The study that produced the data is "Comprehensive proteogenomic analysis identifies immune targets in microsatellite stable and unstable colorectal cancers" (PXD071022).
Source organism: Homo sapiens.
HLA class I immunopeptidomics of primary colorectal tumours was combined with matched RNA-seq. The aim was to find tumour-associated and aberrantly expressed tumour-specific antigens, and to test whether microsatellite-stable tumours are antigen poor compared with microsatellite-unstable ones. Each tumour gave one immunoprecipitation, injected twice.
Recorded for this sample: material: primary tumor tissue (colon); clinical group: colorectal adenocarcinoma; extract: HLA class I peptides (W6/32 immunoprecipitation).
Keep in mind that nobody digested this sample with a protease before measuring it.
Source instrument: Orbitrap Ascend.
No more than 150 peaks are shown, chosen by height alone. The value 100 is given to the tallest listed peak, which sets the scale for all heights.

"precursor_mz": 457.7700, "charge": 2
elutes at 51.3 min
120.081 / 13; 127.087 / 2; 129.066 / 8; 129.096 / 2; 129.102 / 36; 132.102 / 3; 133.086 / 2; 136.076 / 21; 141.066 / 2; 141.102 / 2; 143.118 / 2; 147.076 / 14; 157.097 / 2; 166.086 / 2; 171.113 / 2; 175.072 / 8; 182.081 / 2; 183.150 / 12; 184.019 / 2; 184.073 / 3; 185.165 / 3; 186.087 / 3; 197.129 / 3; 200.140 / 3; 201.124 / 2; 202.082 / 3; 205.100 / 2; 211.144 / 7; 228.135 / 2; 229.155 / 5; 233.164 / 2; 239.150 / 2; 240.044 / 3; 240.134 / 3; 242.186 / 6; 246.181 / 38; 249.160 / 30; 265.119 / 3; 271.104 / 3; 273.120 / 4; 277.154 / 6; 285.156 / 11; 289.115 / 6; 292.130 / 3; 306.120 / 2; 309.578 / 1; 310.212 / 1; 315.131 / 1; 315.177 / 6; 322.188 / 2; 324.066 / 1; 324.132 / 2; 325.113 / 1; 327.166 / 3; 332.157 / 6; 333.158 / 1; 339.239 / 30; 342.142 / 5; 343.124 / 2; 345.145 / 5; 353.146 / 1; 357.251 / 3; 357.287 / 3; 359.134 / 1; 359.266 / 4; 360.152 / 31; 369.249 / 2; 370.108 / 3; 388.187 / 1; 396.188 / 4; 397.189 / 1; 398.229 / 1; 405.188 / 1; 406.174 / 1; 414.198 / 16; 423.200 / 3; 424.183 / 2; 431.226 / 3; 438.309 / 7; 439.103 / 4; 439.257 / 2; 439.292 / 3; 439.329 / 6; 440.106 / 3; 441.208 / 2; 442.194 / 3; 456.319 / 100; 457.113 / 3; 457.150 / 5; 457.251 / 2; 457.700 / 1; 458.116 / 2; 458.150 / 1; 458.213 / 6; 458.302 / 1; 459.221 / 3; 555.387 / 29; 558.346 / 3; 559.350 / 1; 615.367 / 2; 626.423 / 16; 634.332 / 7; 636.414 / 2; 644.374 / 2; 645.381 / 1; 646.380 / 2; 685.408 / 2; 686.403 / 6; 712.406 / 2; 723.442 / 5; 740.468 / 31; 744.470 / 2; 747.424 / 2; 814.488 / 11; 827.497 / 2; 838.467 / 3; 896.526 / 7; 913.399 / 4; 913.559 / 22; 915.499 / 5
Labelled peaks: 246.18 y2, 740.47 y7, 360.15 b4, 339.24 internal PLK, 555.39 y5, 626.42 y6, 147.08 a2, 285.16 internal NAV, 175.07 b2, 438.31 y4-H2O, 332.16 a4, 289.12 b3, 342.14 b4-H2O, 723.44 y7-NH3, 229.16 y2-NH3, 273.12 internal SNA, 359.27 y3, 271.10 b3-H2O, 442.19 b5-NH3, 439.29 y4-NH3, 827.50 y8, 343.12 b4-NH3, 441.21 b5-H2O, 310.21 internal VPL, 333.16 a4 isotope
Candidate: SSNAVPLKV
Match confidence: very high
Formula: C40H71N11O13; Monoisotopic mass: 913.5233 Da; Error: +2.4 ppm; Protein's organism: Homo sapiens